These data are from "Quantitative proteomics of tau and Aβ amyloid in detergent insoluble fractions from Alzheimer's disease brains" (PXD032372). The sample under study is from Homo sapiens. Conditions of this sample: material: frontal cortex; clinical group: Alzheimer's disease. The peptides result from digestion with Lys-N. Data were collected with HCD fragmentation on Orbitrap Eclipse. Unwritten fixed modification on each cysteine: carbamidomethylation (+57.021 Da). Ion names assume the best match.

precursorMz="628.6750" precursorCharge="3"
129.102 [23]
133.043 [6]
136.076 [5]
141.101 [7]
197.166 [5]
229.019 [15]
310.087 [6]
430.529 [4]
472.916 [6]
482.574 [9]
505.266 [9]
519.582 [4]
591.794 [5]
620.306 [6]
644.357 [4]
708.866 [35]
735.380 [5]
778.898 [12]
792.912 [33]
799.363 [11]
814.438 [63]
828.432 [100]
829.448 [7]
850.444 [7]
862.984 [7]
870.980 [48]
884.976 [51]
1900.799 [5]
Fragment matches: {"b12²⁺": 644.357, "b13²⁺": 708.866, "b15²⁺": 792.912, "b16²⁺": 828.432, "b17²⁺": 884.976}
Hits: {"KGGPRPRPEPSQEPAALP": "fairly high"}
Protein match: Protein bassoon (BSN, Q9UPA5); Protein positions: 876-893; Observed mass: 1883.003 Da; Stretches of unproven order: K1-Q12, P14-A15